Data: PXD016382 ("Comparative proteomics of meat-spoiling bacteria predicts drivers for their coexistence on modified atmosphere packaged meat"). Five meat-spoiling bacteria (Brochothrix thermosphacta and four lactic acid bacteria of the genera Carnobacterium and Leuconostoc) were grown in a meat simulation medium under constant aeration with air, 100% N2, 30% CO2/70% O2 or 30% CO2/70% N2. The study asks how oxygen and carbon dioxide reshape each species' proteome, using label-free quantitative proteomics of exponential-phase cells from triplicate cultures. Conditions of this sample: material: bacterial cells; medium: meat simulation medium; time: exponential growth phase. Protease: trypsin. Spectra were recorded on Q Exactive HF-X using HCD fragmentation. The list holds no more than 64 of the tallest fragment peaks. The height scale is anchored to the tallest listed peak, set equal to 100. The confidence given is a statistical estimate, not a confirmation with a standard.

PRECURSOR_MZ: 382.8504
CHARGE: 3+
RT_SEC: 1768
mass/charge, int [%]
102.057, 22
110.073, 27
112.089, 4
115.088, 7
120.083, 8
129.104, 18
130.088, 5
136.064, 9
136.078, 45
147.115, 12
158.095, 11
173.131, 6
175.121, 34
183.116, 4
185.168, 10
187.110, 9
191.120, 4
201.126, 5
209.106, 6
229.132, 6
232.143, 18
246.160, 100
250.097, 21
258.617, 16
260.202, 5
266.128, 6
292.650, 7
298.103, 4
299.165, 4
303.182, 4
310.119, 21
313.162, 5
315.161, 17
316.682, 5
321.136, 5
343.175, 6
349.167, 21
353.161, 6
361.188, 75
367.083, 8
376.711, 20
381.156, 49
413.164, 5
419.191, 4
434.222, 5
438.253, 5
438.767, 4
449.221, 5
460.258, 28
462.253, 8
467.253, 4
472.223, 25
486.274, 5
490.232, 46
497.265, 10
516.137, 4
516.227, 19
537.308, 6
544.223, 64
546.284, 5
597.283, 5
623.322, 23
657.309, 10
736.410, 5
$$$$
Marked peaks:
* 175.121 = y1
* 246.160 = y2
* 361.188 = y3
* 490.232 = y4
* 310.119 = b3
* 381.156 = b4
* 544.223 = b5
* 657.309 = b6
* 158.095 = y1-17
* 229.132 = y2-17
* 343.175 = y3-18
* 472.223 = y4-18
* 353.161 = a4
* 516.227 = a5
* 209.106 = int. HA
* 266.128 = int. GHA
* 102.057 = E immonium
* 110.073 = H immonium
* 112.089 = R-17 immonium
* 136.078 = Y immonium
Peptide matches:
  DGHAYIEDAR | 99%
Elemental formula: C48H71N15O18
Theoretical neutral mass: 1145.5102 Da
Precursor mass error: +16.7 ppm
Source protein: UDP-N-acetylmuramoyl-tripeptide--D-alanyl-D-alanine ligase (murF, A0A2X0PWY2)
Species: Brochothrix thermosphacta
Measured neutral mass: 1145.529 Da
Residues whose order the peaks leave open: D1-H3
Another precursor seems to contribute: M[Oxidation]GAHIYVEGR [z=3] - y2 232.143, b4 413.164, y4 460.258, y5 623.322, y6 736.410